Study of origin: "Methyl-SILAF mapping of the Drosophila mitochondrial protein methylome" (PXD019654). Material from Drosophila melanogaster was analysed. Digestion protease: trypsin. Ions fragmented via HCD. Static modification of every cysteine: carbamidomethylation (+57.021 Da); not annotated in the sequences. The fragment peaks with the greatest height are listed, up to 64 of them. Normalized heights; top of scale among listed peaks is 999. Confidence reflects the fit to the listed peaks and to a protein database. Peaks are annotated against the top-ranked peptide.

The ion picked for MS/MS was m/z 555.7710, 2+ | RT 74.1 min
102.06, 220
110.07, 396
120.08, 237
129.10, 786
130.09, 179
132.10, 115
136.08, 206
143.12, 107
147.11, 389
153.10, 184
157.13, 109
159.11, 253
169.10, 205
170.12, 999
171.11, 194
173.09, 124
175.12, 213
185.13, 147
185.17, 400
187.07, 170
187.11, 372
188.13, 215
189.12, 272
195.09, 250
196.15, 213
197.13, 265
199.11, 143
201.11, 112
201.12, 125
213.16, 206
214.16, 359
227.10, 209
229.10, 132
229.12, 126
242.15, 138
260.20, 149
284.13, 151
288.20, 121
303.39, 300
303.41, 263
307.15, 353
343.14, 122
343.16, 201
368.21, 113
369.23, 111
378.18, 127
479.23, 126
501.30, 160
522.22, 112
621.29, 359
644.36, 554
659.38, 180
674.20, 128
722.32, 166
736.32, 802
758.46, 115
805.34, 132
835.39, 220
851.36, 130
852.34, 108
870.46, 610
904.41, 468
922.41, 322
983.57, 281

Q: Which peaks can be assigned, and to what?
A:
189.12 y2+ +VA
522.22 b4+
621.29 b5+ +V
736.32 b6+ +D
835.39 b7+ +V
922.41 b8+ +S
171.11 y2-H2O+
904.41 b8-H2O+
136.08 immonium Y

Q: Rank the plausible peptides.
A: KYDDVDVSVA [confident]